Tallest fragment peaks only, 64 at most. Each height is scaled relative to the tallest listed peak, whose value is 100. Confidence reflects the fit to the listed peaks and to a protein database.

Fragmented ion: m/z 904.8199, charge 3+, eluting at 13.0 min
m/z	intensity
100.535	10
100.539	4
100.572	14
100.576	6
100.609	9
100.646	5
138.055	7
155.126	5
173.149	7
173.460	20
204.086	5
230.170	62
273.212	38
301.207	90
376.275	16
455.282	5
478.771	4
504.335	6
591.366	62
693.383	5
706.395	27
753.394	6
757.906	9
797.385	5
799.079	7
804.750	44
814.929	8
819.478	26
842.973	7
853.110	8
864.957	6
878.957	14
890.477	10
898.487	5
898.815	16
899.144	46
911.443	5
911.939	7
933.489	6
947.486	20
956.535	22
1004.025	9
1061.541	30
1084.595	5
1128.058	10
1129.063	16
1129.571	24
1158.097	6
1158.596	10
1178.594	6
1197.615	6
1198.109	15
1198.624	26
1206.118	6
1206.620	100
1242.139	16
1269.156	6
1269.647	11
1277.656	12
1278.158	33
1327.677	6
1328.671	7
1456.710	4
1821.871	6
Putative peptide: [+229.1629]-APGPSTC[+57.0215]QK[+229.1629]ENQHLDSQK[+229.1629]
Certainty: almost certain
Also possible: -
PTMs: a TMT 6/10/11-plex tag on the N-terminus, carbamidomethylation on C7, a TMT 6/10/11-plex tag on K9 and a TMT 6/10/11-plex tag on K18
Calculated mass: 2711.4269 Da
Backbone bonds with an ion: 13 of 17
From protein: A-kinase anchor protein 4 (AKAP4, Q5JQC9)
Protein's organism: Homo sapiens
Measured neutral mass: 2711.438 Da
Stretches of unproven order: P4-Q8
Fragment matches: cleaved tag at 230.17, a(1) at 273.21, b(1) at 301.21, y(1) at 376.28, b(3) at 455.28, y(6)++ at 478.77, y(2) at 504.34, y(3) at 591.37, b(9)++ at 693.38, y(4) at 706.40, y(15)+++ at 753.39, b(10)++ at 757.91, y(17)+++ at 804.75, b(11)++ at 814.93, y(5) at 819.48, y(10)++ at 842.97, b(12)++ at 878.96, y(11)-NH3++ at 898.49, precursor-H2O+++ at 898.82, precursor-NH3+++ at 899.14, b(13)++ at 947.49, y(6) at 956.54, b(14)++ at 1004.03, b(15)++ at 1061.54, y(7) at 1084.60, y(16)++ at 1158.10, y(16)++ isotope at 1158.60, y(17)-H2O++ at 1197.62, y(17)-NH3++ at 1198.11, y(17)++ at 1206.62, y(9) at 1327.68, y(9) isotope at 1328.67

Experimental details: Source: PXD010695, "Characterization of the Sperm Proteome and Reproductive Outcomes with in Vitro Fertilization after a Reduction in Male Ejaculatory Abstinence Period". The sample was obtained from Homo sapiens. Recorded for this sample: material: sperm from semen; clinical group: normal. Digested with trypsin. Instrument = Orbitrap Fusion; fragmentation = HCD.